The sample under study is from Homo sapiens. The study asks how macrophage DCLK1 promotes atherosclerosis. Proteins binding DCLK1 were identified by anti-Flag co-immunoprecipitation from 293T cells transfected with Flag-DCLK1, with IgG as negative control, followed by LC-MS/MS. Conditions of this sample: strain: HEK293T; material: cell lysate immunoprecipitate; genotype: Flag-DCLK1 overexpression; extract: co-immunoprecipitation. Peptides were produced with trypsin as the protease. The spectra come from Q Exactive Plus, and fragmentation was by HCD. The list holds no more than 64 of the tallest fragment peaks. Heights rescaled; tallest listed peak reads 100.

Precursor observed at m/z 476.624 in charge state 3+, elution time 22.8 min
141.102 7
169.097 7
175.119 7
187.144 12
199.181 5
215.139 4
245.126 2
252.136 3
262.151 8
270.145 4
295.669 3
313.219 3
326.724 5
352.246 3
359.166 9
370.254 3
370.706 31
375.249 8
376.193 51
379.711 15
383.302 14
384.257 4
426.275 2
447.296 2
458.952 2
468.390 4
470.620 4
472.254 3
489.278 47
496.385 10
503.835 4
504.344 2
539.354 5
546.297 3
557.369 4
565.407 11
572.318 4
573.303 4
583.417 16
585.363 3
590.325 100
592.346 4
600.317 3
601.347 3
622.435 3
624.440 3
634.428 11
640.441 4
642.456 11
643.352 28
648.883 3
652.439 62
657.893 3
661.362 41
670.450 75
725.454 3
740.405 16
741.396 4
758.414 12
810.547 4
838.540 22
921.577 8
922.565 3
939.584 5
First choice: ILPRSDYIIIPK
Estimated probability: 0.90
Mods: none
Monoisotopic mass: 1426.8548 Da
Matched intensity: 5%
Protein: HMG domain-containing protein 3 (HMGXB3, Q12766)
Residues: 124-135
Taxon: Homo sapiens
Measured neutral mass: 1426.850 Da
Ions assigned:
141.102 7 none
169.097 7 none
175.119 7 none
187.144 12 none
199.181 5 a2+
215.139 4 none
245.126 2 none
252.136 3 none
262.151 8 none
270.145 4 none
295.669 3 none
313.219 3 none
326.724 5 none
352.246 3 none
359.166 9 none
370.254 3 none
370.706 31 none
375.249 8 none
376.193 51 none
379.711 15 none
383.302 14 none
384.257 4 none
426.275 2 none
447.296 2 none
458.952 2 none
468.390 4 none
470.620 4 prec-H2O+++
472.254 3 none
489.278 47 none
496.385 10 none
503.835 4 none
504.344 2 none
539.354 5 none
546.297 3 none
557.369 4 none
565.407 11 none
572.318 4 none
573.303 4 none
583.417 16 y5+
585.363 3 none
590.325 100 none
592.346 4 y10-H2O++
600.317 3 none
601.347 3 y10++
622.435 3 none
624.440 3 none
634.428 11 none
640.441 4 none
642.456 11 none
643.352 28 none
648.883 3 y11-H2O++
652.439 62 none
657.893 3 y11++
661.362 41 none
670.450 75 none
725.454 3 none
740.405 16 none
741.396 4 none
758.414 12 none
810.547 4 none
838.540 22 none
921.577 8 none
922.565 3 none
939.584 5 none